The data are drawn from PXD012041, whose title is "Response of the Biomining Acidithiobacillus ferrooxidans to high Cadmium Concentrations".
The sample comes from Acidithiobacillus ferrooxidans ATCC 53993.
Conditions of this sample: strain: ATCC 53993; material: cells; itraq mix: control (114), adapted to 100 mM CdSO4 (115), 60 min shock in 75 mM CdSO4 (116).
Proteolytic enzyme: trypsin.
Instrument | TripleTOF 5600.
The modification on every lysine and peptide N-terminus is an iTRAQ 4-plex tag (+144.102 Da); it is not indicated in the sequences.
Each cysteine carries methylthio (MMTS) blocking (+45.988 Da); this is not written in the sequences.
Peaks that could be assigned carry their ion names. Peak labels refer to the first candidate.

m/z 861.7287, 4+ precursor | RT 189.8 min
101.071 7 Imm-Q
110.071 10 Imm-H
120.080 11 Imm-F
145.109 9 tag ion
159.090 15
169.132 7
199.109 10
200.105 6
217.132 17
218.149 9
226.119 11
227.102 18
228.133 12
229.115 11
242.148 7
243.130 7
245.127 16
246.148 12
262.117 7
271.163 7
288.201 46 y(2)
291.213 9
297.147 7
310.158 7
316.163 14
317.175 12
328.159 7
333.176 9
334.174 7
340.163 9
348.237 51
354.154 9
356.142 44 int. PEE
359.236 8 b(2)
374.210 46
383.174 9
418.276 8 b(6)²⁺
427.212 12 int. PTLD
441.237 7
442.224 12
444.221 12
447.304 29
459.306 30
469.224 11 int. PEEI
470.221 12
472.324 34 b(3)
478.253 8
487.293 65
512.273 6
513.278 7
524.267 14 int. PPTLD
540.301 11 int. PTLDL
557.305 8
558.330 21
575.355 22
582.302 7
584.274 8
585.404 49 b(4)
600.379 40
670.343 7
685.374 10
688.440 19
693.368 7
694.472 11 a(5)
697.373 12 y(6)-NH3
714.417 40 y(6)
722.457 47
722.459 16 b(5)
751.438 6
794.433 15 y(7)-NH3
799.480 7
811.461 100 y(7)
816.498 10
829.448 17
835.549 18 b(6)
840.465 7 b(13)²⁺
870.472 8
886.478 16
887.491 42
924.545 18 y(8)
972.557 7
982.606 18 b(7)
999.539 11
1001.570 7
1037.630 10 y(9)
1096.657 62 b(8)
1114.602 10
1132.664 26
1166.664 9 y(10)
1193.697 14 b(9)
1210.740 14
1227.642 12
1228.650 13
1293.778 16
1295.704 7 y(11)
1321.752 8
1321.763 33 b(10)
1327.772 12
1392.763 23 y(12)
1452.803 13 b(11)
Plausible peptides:
  LTLLHIFNPQMLNLQMPEEILPPTLDLR - firm
Mods: only the fixed ones; Calculated monoisotopic mass: 3442.8842 Da; Matched intensity: 41%; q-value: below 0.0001; Residues the ladder does not order: L1-T2, L12-N13, L14-M16, P23-D26, L27-R28
Likely interfering peptide: TAGLLNNGLGGNIGGGAQAQLMDAWINFAPVPFAQLQVGK [z=5] - y(1) 291.213, b(3) 374.210, y(3) 447.304, b(4) 487.293, y(4) 575.355, b(5) 600.379, y(5) 688.440, y(6) 816.498, y(11) 1327.772